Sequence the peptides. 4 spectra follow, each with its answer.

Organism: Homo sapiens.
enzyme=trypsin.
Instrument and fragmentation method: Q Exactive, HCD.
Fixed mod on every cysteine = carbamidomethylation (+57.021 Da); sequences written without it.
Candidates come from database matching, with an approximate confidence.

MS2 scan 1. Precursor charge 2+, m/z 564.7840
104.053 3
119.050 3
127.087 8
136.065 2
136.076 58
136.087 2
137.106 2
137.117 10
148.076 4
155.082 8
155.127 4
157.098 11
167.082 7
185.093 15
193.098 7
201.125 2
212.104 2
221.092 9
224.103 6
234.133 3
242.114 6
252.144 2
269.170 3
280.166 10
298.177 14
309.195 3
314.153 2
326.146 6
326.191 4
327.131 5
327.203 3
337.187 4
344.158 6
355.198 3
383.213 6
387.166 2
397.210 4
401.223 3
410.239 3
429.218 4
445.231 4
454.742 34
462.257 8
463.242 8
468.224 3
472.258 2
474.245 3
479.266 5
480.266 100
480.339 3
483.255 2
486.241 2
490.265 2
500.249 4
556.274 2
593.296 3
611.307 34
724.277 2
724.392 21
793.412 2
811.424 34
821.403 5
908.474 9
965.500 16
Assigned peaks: 155.127 is y(1), 269.170 is y(2), 326.191 is y(3), 383.213 is y(4), 480.266 is y(5), 611.307 is y(6), 724.392 is y(7), 811.424 is y(8), 908.474 is y(9), 454.742 is y(9)^2, 965.500 is y(10), 483.255 is y(10)^2, 221.092 is b(2), 137.117 is y(1)-H2O, 252.144 is y(2)-NH3, 463.242 is y(5)-NH3, 793.412 is y(8)-H2O, 397.210 is y(8)-H2O^2, 474.245 is y(10)-H2O^2, 387.166 is b(4)-H2O, 500.249 is b(5)-H2O, 193.098 is a(2), 556.274 is precursor-NH3^2, 127.087 is int(GP-CO), 155.082 is int(GP), 157.098 is int(PS-CO), 167.082 is int(PS-H2O), 185.093 is int(PS), 201.125 is int(SL), 212.104 is int(PGG), 224.103 is int(GPS-H2O), 242.114 is int(GPS), 280.166 is int(PSL-H2O), 298.177 is int(PSL), 326.146 is int(PGGN), 355.198 is int(GPSL), 429.218 is int(PSLM), 104.053 is imm M, 136.076 is imm Y
Putative peptide: YGPSLMPGGNK[+8.0142] (99%)
Modifications: a heavy SILAC label on K11
Chemical formula: C43[13C]6H77N11[15N]2O15S
Calculated mass: 1127.5525 Da

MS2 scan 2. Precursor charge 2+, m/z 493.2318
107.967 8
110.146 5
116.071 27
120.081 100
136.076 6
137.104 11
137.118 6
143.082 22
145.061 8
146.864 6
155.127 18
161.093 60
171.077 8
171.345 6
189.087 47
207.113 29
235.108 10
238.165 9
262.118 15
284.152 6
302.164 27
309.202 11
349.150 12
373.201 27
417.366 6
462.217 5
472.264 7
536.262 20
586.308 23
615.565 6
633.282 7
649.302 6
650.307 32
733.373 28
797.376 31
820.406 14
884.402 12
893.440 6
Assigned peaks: 155.127 is y(1), 302.164 is y(2), 373.201 is y(3), 536.262 is y(4), 650.307 is y(5), 797.376 is y(6), 884.402 is y(7), 189.087 is b(2), 137.118 is y(1)-H2O, 238.165 is y(2)-CH4SO, 284.152 is y(2)-H2O, 309.202 is y(3)-CH4SO, 472.264 is y(4)-CH4SO, 586.308 is y(5)-CH4SO, 633.282 is y(5)-NH3, 733.373 is y(6)-CH4SO, 820.406 is y(7)-CH4SO, 171.077 is b(2)-H2O, 161.093 is a(2), 207.113 is int(SF-CO), 235.108 is int(SF), 262.118 is int(FN), 349.150 is int(SFN), 120.081 is imm F, 136.076 is imm Y
Putative peptide: TSFNYAM[+15.9949]K[+8.0142] (99%)
Modifications: oxidation on M7 and a heavy SILAC label on K8
Chemical formula: C37[13C]6H64N8[15N]2O14S
Calculated mass: 984.4466 Da

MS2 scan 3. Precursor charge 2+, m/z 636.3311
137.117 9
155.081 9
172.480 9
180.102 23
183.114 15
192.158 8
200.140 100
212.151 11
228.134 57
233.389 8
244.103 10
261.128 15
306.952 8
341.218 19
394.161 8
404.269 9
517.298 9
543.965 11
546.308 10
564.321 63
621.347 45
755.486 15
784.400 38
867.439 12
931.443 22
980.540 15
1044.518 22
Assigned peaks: 212.151 is y(2), 564.321 is y(6), 621.347 is y(7), 784.400 is y(8), 931.443 is y(9), 1044.518 is y(10), 228.134 is b(2), 341.218 is b(3), 137.117 is y(1)-H2O, 546.308 is y(6)-H2O, 867.439 is y(9)-CH4SO, 200.140 is a(2), 155.081 is int(GP), 261.128 is int(LM[+15.9949])
Putative peptide: NILM[+15.9949]YGPPGTGK[+8.0142] (99%)
Modifications: oxidation on M4 and a heavy SILAC label on K12
Chemical formula: C50[13C]6H90N12[15N]2O17S
Calculated mass: 1270.6471 Da

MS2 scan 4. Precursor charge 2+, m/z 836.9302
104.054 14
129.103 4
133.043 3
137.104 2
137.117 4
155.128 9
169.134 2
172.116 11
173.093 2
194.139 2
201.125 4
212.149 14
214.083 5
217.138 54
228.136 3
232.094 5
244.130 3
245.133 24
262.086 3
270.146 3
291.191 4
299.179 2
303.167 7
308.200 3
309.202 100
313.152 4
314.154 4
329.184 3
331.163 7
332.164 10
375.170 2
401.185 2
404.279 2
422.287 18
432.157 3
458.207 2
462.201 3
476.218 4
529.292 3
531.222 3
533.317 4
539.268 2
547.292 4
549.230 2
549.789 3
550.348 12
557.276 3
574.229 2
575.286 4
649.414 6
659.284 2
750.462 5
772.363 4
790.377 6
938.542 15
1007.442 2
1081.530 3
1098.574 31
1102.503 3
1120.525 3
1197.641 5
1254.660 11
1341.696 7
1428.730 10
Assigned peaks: 155.128 is y(1), 212.149 is y(2), 309.202 is y(3), 422.287 is y(4), 550.348 is y(5), 649.414 is y(6), 750.462 is y(7), 938.542 is y(9), 1098.574 is y(10), 549.789 is y(10)^2, 1197.641 is y(11), 1254.660 is y(12), 1341.696 is y(13), 1428.730 is y(14), 245.133 is b(2), 332.164 is b(3), 476.218 is b(5), 575.286 is b(6), 137.117 is y(1)-H2O, 194.139 is y(2)-H2O, 291.191 is y(3)-H2O, 404.279 is y(4)-H2O, 533.317 is y(5)-NH3, 314.154 is b(3)-H2O, 401.185 is b(4)-H2O, 458.207 is b(5)-H2O, 557.276 is b(6)-H2O, 217.138 is a(2), 547.292 is a(6), 201.125 is int(LS), 214.083 is int(SSG-H2O), 228.136 is int(VQ), 232.094 is int(SSG), 244.130 is int(SGV), 262.086 is int(CT), 329.184 is int(TVQ), 331.163 is int(SSGV), 104.054 is imm M, 133.043 is imm C(cam)
Putative peptide: MLSSGVCTSTVQLPGK[+8.0142] (99%)
Modifications: a heavy SILAC label on K16
Chemical formula: C63[13C]6H121N17[15N]2O24S2
Calculated mass: 1671.8415 Da